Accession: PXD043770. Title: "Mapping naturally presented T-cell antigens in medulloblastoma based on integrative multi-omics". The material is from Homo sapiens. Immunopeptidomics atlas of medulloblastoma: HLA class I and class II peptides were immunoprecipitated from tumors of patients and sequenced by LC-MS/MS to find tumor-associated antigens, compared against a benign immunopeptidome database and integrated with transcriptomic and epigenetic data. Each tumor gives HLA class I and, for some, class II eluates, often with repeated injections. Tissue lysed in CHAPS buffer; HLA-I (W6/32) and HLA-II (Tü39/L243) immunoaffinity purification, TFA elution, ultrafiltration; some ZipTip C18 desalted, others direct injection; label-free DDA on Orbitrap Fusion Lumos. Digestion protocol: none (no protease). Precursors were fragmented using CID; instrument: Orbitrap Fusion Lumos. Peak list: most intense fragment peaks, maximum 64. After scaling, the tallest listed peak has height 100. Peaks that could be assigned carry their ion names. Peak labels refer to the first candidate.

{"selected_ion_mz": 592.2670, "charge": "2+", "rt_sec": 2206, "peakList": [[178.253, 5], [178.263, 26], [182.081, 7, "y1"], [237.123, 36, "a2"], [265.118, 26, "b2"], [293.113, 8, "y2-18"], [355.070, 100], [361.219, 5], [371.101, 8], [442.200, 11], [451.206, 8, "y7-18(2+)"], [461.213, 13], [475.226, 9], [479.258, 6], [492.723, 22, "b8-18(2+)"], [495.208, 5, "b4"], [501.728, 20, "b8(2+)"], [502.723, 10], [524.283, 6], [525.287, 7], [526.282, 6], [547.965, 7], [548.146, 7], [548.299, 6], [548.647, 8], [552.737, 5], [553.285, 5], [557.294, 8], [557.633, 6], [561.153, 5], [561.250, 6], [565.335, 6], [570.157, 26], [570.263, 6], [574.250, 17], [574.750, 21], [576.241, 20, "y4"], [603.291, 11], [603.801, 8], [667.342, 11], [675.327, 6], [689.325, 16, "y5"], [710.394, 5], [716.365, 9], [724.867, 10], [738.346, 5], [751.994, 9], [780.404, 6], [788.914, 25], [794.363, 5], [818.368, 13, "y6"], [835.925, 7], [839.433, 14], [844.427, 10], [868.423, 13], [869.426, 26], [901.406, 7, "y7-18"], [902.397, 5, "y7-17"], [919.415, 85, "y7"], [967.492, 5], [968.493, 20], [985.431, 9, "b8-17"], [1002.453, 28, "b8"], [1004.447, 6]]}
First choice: TYTEIHQEY
Chance of being right: 99%
Modified residues: none
Molecular formula: C53H74N12O19
Calculated mass: 1182.5193 Da
Precursor error: +0.1 ppm
Backbone bonds with an ion: 5 of 8
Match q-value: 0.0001
Protein: Cilia- and flagella-associated protein 36 (CFAP36, Q96G28)
Residues: 49-57
Measured neutral mass: 1182.519 Da